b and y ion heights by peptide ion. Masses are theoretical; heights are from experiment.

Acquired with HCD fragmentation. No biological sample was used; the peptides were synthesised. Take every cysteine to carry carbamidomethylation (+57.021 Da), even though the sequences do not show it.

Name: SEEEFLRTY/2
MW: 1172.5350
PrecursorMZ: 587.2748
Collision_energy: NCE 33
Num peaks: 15
182.0812 15 y1
217.0819 73 b2
283.1288 12 y2
346.1245 15 b3
350.1949 2 y5++
439.2299 44 y3
475.1671 7 b4
552.3140 44 y4
622.2355 1 b5
699.3824 72 y5
828.4250 62 y6
891.4207 8 b7
957.4677 100 y7
992.4683 2 b8
1086.5103 2 y8

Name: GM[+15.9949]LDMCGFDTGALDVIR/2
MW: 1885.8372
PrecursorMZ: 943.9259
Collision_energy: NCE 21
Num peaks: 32
175.1190 25 y1
205.0641 34 b2
288.2030 22 y2
318.1482 15 b3
387.2714 20 y3
433.1751 23 b4
502.2984 31 y4
564.2156 30 b5
615.3824 23 y5
686.4196 12 y6
724.2463 33 b6
727.8420 6 y13++
743.4410 36 y7
781.2678 9 b7
841.8975 60 y15++
844.4887 47 y8
928.3362 28 b8
959.5156 60 y9
1043.3632 21 b9
1106.5841 25 y10
1144.4108 17 b10
1163.6055 100 y11
1201.4323 5 b11
1272.4694 15 b12
1323.6361 77 y12
1385.5535 12 b13
1454.6766 38 y13
1500.5803 15 b14
1569.7036 30 y14
1599.6488 6 b15
1682.7876 10 y15
1712.7328 14 b16

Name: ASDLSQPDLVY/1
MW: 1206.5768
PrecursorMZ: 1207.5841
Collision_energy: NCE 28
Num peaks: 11
182.0812 2 y1
274.1034 16 b3
281.1496 2 y2
387.1874 15 b4
474.2195 12 b5
602.2780 28 b6
606.3134 100 y5
734.3719 7 y6
814.3577 6 b8
927.4418 22 b9
1026.5103 19 b10

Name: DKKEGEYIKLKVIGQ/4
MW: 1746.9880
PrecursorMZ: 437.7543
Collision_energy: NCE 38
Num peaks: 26
147.0764 100 y1
204.0979 47 y2
244.1292 50 b2
251.1370 5 b4++
279.6477 4 b5++
317.1819 7 y3
344.1690 14 b6++
372.2242 20 b3
402.2239 9 b10+++
425.7007 25 b7++
444.9222 17 b11+++
477.9450 12 b12+++
482.2427 6 b8++
501.2667 29 b4
544.3453 12 y5
546.2902 15 b9++
558.2882 7 b5
602.8323 16 b10++
657.4294 6 y6
666.8797 8 b11++
687.3308 27 b6
716.4139 5 b12++
850.3941 42 b7
963.4782 27 b8
1091.5731 6 b9
1204.6572 4 b10

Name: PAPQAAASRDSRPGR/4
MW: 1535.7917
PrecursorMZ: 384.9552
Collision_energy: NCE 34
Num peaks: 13
169.0972 15 b2
175.1190 6 y1
286.6668 100 y5++
329.1932 10 y3
381.8708 5 y11+++
424.5569 11 y12+++
456.9079 40 y13+++
480.5869 10 y14+++
501.2654 2 y9++
536.7839 4 y10++
572.3025 21 y11++
607.3198 5 b7
636.3318 16 y12++

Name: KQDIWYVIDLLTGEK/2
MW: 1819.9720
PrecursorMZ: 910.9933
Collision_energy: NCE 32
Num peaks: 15
147.1128 100 y1
257.1608 48 b2
276.1554 19 y2
333.1768 47 y3
372.1878 92 b3
434.2245 95 y4
547.3086 59 y5
660.3926 48 y6
671.3511 27 b5
775.4196 41 y7
888.5037 50 y8
987.5721 48 y9
1150.6354 41 y10
1161.5939 22 b9
1336.7147 37 y11

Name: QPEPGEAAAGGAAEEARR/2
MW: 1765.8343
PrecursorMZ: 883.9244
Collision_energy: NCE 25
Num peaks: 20
175.1190 17 y1
226.1186 2 b2
355.1612 8 b3
402.2572 7 y3
531.2997 8 y4
565.2891 9 y12++
638.2780 3 b6
706.8475 100 y15++
731.3795 1 y6
771.3688 73 y16++
796.8686 9 b17++
819.8951 7 y17++
851.3893 1 b9
916.4595 3 y9
987.4966 2 y10
1058.5337 2 y11
1129.5708 4 y12
1365.5917 1 b15
1412.6876 4 y15
1592.7300 2 b17

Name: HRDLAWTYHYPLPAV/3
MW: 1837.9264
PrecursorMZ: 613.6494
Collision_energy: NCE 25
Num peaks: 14
118.0863 11 y1
189.1234 2 y2
286.1761 30 y3
390.2010 2 b6++
590.7859 6 b9++
593.3154 1 b5
672.3176 18 b10++
720.8440 8 b11++
777.3860 100 b12++
779.3947 1 b6
825.9124 2 b13++
861.4310 30 b14++
1043.5057 1 b8
1343.6279 1 b10

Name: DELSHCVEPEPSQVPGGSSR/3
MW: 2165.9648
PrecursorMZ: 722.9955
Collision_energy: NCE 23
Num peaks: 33
175.1190 1 y1
245.0768 2 b2
262.1510 1 y2
280.6430 30 y6++
330.1772 3 y7++
358.1609 1 b3
394.2065 2 y8++
406.2045 1 y4
463.2259 3 y5
485.7004 4 b8++
486.2489 77 y10++
534.2267 5 b9++
560.2787 100 y6
582.2518 1 b5
598.7480 9 b10++
599.2966 23 y12++
647.2744 1 b11++
659.3471 13 y7
663.8179 2 y13++
690.7905 4 b12++
742.2825 2 b6
754.8198 14 b13++
787.4057 6 y8
804.3539 34 b14++
841.3509 8 b7
874.4377 4 y9
905.4128 1 y17++
961.9549 1 y18++
970.3935 35 b8
971.4905 19 y10
1067.4463 1 b9
1196.4888 32 b10
1380.5736 1 b12

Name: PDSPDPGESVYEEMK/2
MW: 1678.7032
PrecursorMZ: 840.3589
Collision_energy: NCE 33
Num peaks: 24
147.1128 12 y1
213.0870 71 b2
278.1533 17 y2
300.1190 71 b3
407.1959 6 y3
512.1987 31 b5
536.2368 10 y9++
536.2385 10 y4
584.7632 29 y10++
642.2767 2 y11++
690.8030 8 y12++
699.3018 22 y5
734.3190 7 y13++
795.3156 4 b8
798.3702 6 y6
882.3476 1 b9
885.4022 18 y7
981.4160 3 b10
1014.4448 5 y8
1071.4663 11 y9
1168.5190 100 y10
1283.5460 9 y11
1380.5988 15 y12
1467.6309 4 y13

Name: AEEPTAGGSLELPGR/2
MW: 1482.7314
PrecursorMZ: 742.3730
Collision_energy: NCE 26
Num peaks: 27
175.1190 1 y1
201.0870 19 b2
232.1404 1 y2
329.1932 32 y3
330.1296 8 b3
427.1823 1 b4
442.2773 10 y4
478.7616 1 y10++
528.2300 2 b5
529.2855 1 y11++
571.3198 7 y5
577.8118 100 y12++
599.2672 8 b6
642.3331 11 y13++
656.2886 2 b7
684.4039 5 y6
706.8544 1 y14++
771.4359 5 y7
800.3421 1 b9
828.4574 9 y8
885.4789 31 y9
913.4261 1 b10
956.5160 12 y10
1042.4688 2 b11
1057.5636 6 y11
1154.6165 20 y12
1283.6591 2 y13

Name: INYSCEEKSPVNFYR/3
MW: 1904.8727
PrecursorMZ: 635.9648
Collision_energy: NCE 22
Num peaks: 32
175.1190 1 y1
228.1343 45 b2
300.1505 1 y4++
338.1823 1 y2
391.1976 7 b3
398.2110 10 y6++
441.7271 3 y7++
478.2296 2 b4
485.2507 3 y3
505.7745 3 y8++
512.7239 1 b8++
556.2399 3 b9++
570.2958 4 y9++
599.2936 10 y4
604.7662 1 b10++
634.8171 5 y10++
638.2603 1 b5
654.3005 1 b11++
698.3621 3 y5
711.3219 1 b12++
714.8325 18 y11++
758.3484 40 y12++
767.3029 1 b6
784.8561 1 b13++
795.4148 10 y6
839.8801 100 y13++
882.4468 5 y7
896.9016 55 y14++
1010.5418 1 y8
1024.4404 1 b8
1111.4724 2 b9
1139.5844 1 y9

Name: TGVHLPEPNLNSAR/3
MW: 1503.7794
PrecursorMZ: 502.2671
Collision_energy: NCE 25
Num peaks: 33
159.0764 3 b2
175.1190 4 y1
224.1192 1 y4++
246.1561 5 y2
254.6475 1 b5++
258.1448 1 b3
280.6612 7 y5++
303.1739 6 b6++
333.1881 32 y3
367.6952 20 b7++
386.2090 100 y7++
395.2037 9 b4
416.2216 20 b8++
447.2310 95 y4
450.7303 3 y8++
473.2431 24 b9++
499.2567 3 y9++
508.2878 46 b5
529.7851 11 b10++
555.7988 3 y10++
560.3151 49 y5
586.8066 1 b11++
605.3406 6 b6
630.3226 1 b12++
665.8411 1 b13++
673.8624 1 y12++
674.3580 30 y6
702.3731 2 y13++
734.3832 89 b7
771.4108 31 y7
945.4789 29 b9
997.5061 1 y9
1058.5629 1 b10

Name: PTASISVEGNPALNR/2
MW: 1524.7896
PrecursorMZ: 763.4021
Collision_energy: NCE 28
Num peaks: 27
175.1190 5 y1
199.1077 17 b2
270.1448 18 b3
289.1619 9 y2
357.1768 39 b4
402.2459 6 y3
470.2609 16 b5
473.2831 2 y4
557.2930 9 b6
570.3358 30 y5
628.8333 1 y12++
656.3614 4 b7
664.3519 2 y13++
684.3787 9 y6
714.8757 1 y14++
741.4002 47 y7
785.4039 6 b8
842.4254 2 b9
870.4428 56 y8
956.4683 5 b10
969.5112 29 y9
1056.5432 100 y10
1169.6273 18 y11
1237.6423 1 b13
1256.6593 19 y12
1327.6964 17 y13
1428.7441 4 y14